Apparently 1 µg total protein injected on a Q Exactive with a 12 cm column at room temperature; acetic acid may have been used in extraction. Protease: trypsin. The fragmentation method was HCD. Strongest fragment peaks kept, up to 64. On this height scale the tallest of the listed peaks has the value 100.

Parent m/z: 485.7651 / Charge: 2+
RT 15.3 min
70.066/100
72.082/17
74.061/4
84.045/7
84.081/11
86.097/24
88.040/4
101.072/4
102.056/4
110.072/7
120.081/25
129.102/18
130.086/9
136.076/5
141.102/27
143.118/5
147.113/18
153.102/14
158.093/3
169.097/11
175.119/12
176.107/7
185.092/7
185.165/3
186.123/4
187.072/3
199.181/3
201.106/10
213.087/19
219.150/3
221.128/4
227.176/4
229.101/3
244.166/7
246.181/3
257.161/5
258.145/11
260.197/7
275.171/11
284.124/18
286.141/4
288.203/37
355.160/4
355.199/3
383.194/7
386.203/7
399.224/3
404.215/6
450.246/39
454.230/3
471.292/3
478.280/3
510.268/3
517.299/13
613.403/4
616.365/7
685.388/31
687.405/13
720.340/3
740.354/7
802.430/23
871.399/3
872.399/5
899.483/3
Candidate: APDAVIEQK
ID confidence: 0.99
Calculated monoisotopic mass: 969.5131 Da
Matched intensity: 66%
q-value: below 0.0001
Neutral mass: 969.516 Da
Stretches of unproven order: none
What each peak is: 70.066: immonium P, 450.246: y8^2, 141.102: a2, 86.097: immonium L/I, 802.430: y7, 213.087: int(PD), 284.124: b3, 129.102: y1-H2O, 147.113: y1, 72.082: immonium V, 517.299: y4, 687.405: y6, 258.145: y2-NH3, 84.081: immonium K-NH3, 275.171: y2, 169.097: b2, 130.086: y1-NH3, 616.365: y5, 84.045: immonium E-H2O, 386.203: y3-H2O, 383.194: int(PDAV), 185.092: int(PD-CO), 404.215: y3, 257.161: y2-H2O, 286.141: int(DAV), 355.160: b4, 101.072: immonium Q, 88.040: immonium D, 102.056: immonium E, 454.230: b5, 399.224: int(DAVI), 187.072: int(DA), 899.483: y8